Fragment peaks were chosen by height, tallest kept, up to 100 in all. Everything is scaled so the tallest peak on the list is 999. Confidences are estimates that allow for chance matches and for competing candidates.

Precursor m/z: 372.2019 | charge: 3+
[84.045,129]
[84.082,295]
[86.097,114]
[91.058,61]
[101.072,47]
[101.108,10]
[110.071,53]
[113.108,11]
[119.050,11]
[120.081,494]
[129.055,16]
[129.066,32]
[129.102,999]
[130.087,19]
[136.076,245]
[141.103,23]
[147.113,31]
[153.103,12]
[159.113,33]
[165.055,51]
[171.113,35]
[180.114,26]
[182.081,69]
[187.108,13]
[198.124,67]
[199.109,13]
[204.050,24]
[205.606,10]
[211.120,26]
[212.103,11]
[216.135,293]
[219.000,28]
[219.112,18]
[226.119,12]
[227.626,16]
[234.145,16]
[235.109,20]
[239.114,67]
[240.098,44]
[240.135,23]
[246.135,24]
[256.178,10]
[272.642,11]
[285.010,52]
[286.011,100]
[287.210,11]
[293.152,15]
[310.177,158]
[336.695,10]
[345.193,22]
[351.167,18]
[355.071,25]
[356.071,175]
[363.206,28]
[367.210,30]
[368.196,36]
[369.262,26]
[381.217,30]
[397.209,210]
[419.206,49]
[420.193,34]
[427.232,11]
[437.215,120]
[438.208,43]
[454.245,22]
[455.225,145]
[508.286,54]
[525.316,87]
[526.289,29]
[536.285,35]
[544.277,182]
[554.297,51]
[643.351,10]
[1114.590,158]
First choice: QQKSVFSKY (0.99)
Formula: C51H79N13O15 | Calculated mass: 1113.5819 Da | Matched intensity: 45% | Bond coverage: 5 of 8 | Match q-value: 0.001 | Source protein: Antiviral innate immune response receptor RIG-I (RIGI, O95786) | Precursor neutral mass: 1113.584 Da | Residues the ladder does not order: Q1-S4
Fragment annotation: 84.045 [imm Q-17]; 84.082 [imm K-17]; 101.072 [a1]; 101.108 [imm K]; 120.081 [imm F]; 136.076 [imm Y]; 182.081 [y1]; 199.109 [y3^2+]; 227.626 [b4-18^2+]; 239.114 [b2-18]; 240.098 [b2-17]; 272.642 [y4^2+]; 293.152 [y2-17]; 310.177 [y2]; 345.193 [int FSK-18]; 363.206 [int FSK]; 367.210 [b3-18]; 368.196 [b3-17]; 397.209 [y3]; 454.245 [b4-18]; 455.225 [b4-17]; 544.277 [y4]; 554.297 [b5-17]; 643.351 [y5]; 1114.590 [p]

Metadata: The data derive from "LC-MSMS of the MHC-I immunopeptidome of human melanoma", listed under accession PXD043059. Sampled organism(s): Homo sapiens. Sample conditions: extract: MHC class I immunoprecipitated peptides. The experiment did not involve protease digestion of the sample. Mass spectrometer: orbitrap.